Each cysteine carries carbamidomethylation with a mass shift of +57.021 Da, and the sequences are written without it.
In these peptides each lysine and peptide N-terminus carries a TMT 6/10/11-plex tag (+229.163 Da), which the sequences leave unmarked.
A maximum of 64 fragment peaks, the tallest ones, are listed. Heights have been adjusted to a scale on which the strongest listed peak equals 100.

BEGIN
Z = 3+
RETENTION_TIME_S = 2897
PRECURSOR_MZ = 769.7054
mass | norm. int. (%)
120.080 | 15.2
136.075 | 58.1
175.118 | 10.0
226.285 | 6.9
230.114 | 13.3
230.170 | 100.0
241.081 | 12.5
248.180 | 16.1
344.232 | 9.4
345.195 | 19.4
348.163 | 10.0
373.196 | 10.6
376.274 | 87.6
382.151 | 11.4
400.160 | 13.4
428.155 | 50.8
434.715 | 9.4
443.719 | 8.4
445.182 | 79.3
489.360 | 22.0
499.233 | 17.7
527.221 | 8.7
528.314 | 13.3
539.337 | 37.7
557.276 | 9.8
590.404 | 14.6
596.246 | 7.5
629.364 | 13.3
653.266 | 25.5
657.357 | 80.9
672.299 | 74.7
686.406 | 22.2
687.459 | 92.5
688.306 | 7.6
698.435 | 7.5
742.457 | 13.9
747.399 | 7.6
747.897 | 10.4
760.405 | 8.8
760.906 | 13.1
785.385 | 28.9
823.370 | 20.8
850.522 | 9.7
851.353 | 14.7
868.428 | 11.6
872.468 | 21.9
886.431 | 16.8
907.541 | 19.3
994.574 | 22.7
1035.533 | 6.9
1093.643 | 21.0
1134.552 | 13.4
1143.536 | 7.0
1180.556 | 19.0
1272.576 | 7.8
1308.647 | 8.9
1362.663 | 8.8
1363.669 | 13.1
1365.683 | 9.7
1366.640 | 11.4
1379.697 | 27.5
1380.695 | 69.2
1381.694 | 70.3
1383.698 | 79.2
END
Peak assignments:
- tag ion, 230.17
- y1, 376.27
- b4, 672.30
- immonium Y, 136.08
- y2, 539.34
- b5, 785.39
- y3, 686.41
- y5, 872.47
- b1, 345.20
- b6, 886.43
- immonium F, 120.08
- b6-H2O, 868.43
- b3, 557.28
- b9, 1272.58
- b8, 1143.54
- y6, 1035.53
Proposed sequence: N[+0.9840]PDDITQEEYGEFYK [confident, 99%]
Mods: deamidation on N1
Calculated monoisotopic mass: 2306.0996 Da
Mass error: -2.3 ppm
Intensity explained: 33%
Bond coverage: 11 of 14
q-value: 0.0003
From protein: Heat shock protein HSP 90-beta (HSP90AB1, P08238)
Protein positions: 292-306
Precursor neutral mass: 2306.094 Da
Order not shown by the fragments: P2-D3, Q7-E8, G11-E12

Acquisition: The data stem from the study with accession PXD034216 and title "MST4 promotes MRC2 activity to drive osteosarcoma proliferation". Species: Homo sapiens. Sample details: strain: SaOS-2; material: osteosarcoma cells; tmt mix: MST4 overexpression and empty vector control, three replicates each. The protein sample was treated with trypsin for digestion. Data were collected with HCD fragmentation on Orbitrap Fusion.